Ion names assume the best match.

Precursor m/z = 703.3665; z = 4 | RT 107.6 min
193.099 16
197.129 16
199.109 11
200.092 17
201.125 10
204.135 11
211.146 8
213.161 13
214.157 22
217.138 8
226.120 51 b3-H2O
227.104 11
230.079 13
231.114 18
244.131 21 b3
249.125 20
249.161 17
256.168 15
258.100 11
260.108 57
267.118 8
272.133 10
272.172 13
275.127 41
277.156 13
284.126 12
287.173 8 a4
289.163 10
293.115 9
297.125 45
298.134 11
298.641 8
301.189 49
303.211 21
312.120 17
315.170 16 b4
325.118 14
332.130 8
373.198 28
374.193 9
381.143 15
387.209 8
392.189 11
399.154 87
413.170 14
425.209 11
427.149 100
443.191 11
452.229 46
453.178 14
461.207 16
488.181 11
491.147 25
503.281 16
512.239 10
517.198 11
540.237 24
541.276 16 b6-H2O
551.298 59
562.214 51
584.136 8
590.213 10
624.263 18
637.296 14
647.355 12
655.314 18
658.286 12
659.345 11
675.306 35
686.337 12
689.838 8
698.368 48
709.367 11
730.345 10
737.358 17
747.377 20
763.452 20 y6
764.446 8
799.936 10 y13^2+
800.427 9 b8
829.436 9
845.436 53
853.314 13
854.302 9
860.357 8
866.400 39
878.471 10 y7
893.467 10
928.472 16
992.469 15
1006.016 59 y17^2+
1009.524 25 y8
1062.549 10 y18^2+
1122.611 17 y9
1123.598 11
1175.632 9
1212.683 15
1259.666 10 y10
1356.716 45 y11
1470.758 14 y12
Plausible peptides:
  ATAALMQIPEADKNPHLMDFVTQIR: secure, 99%
PTMs: none
Molecular formula: C123H200N34O37S2
Error: +4.0 ppm
Explained intensity: 17%
Bonds covered: 12 of 24
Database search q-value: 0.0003
Measured neutral mass: 2809.437 Da
Order not fixed by the main ion series: A1-A3, L5-Q7, P9-D12, F20-R25

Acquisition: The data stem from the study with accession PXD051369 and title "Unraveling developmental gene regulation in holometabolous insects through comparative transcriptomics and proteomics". The sample analysed here came from Bombyx mori. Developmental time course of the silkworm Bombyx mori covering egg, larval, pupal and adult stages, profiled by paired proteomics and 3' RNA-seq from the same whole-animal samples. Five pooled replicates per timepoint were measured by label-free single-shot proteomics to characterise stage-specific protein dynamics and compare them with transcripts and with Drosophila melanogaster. Sample details: material: whole animal; time: egg, freshly laid (white); stage: egg. Proteins were cut into peptides with trypsin. Fragmentation by HCD; spectra measured on Orbitrap Exploris 480.